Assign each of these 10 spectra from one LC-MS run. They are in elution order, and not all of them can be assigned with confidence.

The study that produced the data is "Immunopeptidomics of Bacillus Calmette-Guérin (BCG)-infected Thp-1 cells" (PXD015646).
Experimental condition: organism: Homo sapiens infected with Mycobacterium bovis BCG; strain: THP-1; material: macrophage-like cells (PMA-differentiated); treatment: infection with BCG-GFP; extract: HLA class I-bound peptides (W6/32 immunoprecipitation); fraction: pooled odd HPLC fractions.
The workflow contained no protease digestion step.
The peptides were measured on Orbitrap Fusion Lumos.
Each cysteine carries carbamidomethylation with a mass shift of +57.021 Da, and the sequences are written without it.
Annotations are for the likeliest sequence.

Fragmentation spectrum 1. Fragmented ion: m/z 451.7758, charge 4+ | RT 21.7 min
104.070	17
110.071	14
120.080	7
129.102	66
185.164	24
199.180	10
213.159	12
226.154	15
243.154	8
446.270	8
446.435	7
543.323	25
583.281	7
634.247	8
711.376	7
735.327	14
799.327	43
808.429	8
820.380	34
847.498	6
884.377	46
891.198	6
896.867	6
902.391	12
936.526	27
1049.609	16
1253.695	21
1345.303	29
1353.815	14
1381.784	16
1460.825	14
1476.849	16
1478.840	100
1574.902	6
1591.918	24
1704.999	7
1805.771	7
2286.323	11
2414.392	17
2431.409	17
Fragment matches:
  446.270 y4+
  543.323 y5+ +P
  1253.695 y11+
  1381.784 y12+ +K
  1478.840 y13+ +P
  1591.918 y14+ +L
  1704.999 y15+ +L
  213.159 b2+ +VL
  129.102 y1-H2O+
  1460.825 y13-H2O+
  1574.902 y14-NH3+
  185.164 a2+
  110.071 imm. H
Rank 1: VLLPKKTESHKPGKNK
ID confidence: 90%
Competing matches: -
Theoretical neutral mass: 1803.0731 Da | Matched intensity: 45%

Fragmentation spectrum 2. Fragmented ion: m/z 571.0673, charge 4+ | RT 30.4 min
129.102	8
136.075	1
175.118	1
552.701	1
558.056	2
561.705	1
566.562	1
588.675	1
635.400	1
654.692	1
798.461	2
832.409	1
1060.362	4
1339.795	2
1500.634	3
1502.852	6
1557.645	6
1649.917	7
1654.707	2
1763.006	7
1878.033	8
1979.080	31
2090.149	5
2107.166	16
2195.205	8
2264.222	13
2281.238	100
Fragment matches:
  175.118 y1+ +R
  635.400 y5+
  798.461 y6+ +Y
  1339.795 y10+
  1502.852 y11+ +Y
  1649.917 y12+ +F
  1763.006 y13+ +L
  1878.033 y14+ +D
  1979.080 y15+ +T
  566.562 precursor-H2O++++
  2281.238 precursor+
  136.075 imm. Y
Rank 1: SSKTDLFYERKKYGFKKR
ID confidence: 99%
Competing matches: -
Theoretical neutral mass: 2280.2379 Da | Matched intensity: 70%

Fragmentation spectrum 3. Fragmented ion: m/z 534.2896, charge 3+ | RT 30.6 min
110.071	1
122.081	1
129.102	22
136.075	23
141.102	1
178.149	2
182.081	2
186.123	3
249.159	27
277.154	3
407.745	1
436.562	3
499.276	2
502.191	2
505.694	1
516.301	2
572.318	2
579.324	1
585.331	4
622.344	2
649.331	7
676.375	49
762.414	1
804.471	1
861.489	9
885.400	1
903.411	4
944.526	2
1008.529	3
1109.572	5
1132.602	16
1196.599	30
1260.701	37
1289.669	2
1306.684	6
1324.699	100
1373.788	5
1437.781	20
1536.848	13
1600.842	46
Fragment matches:
  182.081 y1+ +Y
  579.324 y4+ +QRL
  676.375 y5+ +P
  804.471 y6+ +K
  861.489 y7+ +G
  1008.529 y8+ +M[+15.9949]
  1109.572 y9+ +T
  1196.599 y10+ +S
  1324.699 y11+ +K
  1437.781 y12+ +I
  277.154 b2+ +YI
  1306.684 b11+
  944.526 y8-CH4SO+
  1132.602 y10-CH4SO+
  1260.701 y11-CH4SO+
  1373.788 y12-CH4SO+
  1289.669 b11-NH3+
  249.159 a2+
  1600.842 precursor+
  186.123 GK internal
  136.075 imm. Y
Rank 1: YIKSTM[+15.9949]GKPQRLY
ID confidence: 99%
Competing matches: -
Theoretical neutral mass: 1599.8443 Da | Matched intensity: 84%

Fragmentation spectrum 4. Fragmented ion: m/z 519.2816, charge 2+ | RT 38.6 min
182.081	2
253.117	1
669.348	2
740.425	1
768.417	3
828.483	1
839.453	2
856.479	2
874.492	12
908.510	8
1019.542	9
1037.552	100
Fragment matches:
  182.081 y1+ +Y
  253.117 y2+ +A
  908.510 y7+
  856.479 b7+
  669.348 b5-NH3+
  768.417 b6-NH3+
  839.453 b7-NH3+
  828.483 a7+
  1037.552 precursor+
Rank 1: EMRRLVAY
ID confidence: 90%
Competing matches: -
Theoretical neutral mass: 1036.5488 Da | Matched intensity: 85%

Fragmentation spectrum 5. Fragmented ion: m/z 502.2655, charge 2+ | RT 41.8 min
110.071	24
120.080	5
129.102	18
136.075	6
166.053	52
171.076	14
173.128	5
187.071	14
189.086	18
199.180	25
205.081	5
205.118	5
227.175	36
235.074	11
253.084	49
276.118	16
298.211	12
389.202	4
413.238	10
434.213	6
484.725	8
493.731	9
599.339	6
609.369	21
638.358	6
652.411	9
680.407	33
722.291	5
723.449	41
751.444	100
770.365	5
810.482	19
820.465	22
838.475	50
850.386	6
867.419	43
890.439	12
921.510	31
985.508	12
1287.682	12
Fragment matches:
  166.053 y1+ +M[+15.9949]
  253.084 y2+ +S
  890.439 y8+
  609.369 b5+
  680.407 b6+ +A
  751.444 b7+ +A
  838.475 b8+ +S
  189.086 y2-CH4SO+
  235.074 y2-H2O+
  820.465 b8-H2O+
  652.411 a6+
  723.449 a7+
  810.482 a8+
  638.358 PRIEAA internal
Rank 1: LPRIEAASM[+15.9949]
ID confidence: 99%
Competing matches: -
Theoretical neutral mass: 1002.5168 Da | Matched intensity: 56%

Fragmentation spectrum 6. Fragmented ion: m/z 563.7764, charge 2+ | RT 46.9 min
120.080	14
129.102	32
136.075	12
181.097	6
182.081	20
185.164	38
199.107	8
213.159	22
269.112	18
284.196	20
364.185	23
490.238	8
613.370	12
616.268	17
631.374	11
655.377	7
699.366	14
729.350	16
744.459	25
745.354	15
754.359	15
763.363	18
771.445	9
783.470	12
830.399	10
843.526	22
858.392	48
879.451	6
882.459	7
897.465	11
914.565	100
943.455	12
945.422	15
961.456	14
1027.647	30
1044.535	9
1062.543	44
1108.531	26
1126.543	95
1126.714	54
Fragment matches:
  364.185 y3+ +PTF
  754.359 y6+ +MKM
  882.459 y7+ +K
  763.363 b6+
  961.456 b8+ +PT
  181.097 b2-CH4SO+
  699.366 b6-CH4SO+
  745.354 b6-H2O+
  897.465 b8-CH4SO+
  943.455 b8-H2O+
  1126.543 precursor+
  120.080 imm. F
Rank 1: M[+15.9949]PKMKMPTF
ID confidence: 90%
Competing matches: -
Theoretical neutral mass: 1125.5385 Da | Matched intensity: 27%

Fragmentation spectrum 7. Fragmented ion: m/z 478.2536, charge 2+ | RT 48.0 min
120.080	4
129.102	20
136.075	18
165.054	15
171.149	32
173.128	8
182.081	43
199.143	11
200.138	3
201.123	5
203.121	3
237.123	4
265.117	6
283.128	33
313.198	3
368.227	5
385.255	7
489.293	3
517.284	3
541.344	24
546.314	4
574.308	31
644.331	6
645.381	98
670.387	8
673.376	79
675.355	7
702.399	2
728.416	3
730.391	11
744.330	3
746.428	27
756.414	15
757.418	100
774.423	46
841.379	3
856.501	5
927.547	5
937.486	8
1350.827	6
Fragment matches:
  182.081 y1+ +Y
  283.128 y2+ +T
  313.198 b3+ +VGR
  517.284 b5+ +GF
  574.308 b6+ +G
  673.376 b7+ +V
  774.423 b8+ +T
  265.117 y2-H2O+
  756.414 b8-H2O+
  129.102 a2+
  489.293 a5+
  546.314 a6+
  645.381 a7+
  746.428 a8+
  173.128 VT-CO internal
  201.123 VT internal
  120.080 imm. F
  136.075 imm. Y
Rank 1: VGRGFGVTY
ID confidence: 99%
Competing matches: -
Theoretical neutral mass: 954.4923 Da | Matched intensity: 62%
Probable co-eluting peptide: VVSEGVPRI (2+), giving b2+ 199.143, y3+ 385.255, y5+ 541.344, y6+ 670.387, y7+ 757.418

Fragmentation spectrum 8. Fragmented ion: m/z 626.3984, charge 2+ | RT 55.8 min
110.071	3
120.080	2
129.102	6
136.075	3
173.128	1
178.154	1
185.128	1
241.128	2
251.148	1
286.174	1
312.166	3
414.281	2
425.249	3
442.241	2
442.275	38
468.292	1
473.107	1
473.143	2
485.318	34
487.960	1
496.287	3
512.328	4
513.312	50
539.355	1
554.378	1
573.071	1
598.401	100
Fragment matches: nothing assigned
Rank 1: no peptide assigned

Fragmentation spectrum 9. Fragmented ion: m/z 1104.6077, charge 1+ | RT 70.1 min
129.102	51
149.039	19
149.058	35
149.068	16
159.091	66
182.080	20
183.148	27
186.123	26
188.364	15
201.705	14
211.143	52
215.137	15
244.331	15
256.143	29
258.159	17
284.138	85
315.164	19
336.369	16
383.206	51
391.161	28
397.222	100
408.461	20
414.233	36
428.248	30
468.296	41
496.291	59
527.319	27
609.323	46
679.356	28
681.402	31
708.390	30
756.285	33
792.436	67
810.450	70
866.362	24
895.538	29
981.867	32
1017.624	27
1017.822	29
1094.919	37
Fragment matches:
  182.080 y1+ +Y
  609.323 y5+
  708.390 y6+ +V
  211.143 b2+ +LP
  397.222 b3+ +W
  496.291 b4+ +V
  681.402 b6+ +GK
  810.450 b7+ +E
  792.436 b7-H2O+
  183.148 a2+
  468.296 a4+
  186.123 GK internal
  256.143 PW-CO internal
  284.138 PW internal
  315.164 GKE internal
  383.206 PWV internal
  414.233 VGKE internal
  428.248 GKEL internal
  159.091 imm. W
Rank 1: LPWVGKELY
ID confidence: 99%
Competing matches: -
Theoretical neutral mass: 1103.6015 Da | Matched intensity: 63%

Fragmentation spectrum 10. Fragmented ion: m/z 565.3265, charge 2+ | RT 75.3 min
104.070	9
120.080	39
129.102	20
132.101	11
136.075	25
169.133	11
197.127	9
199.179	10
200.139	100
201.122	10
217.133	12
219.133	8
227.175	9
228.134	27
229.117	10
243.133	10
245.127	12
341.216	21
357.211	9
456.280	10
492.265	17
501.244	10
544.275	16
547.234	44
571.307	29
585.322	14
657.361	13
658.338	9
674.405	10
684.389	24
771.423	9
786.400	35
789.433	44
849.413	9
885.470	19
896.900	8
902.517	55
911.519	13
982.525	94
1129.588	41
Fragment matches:
  132.101 y1+ +L
  219.133 y2+ +S
  674.405 y6+
  789.433 y7+ +D
  902.517 y8+ +L
  228.134 b2+ +NL
  341.216 b3+ +L
  911.519 b8+
  201.122 y2-H2O+
  771.423 y7-H2O+
  200.139 a2+
  357.211 VEK internal
  456.280 VEKV internal
Rank 1: NLLDVEKVSL
ID confidence: 99%
Competing matches: -
Theoretical neutral mass: 1128.6390 Da | Matched intensity: 37%
Probable co-eluting peptide: FPVEIKSFY (2+), giving b2+ 245.127, y4+ 544.275, y5+ 657.361, y6+ 786.400, y7+ 885.470, y8+ 982.525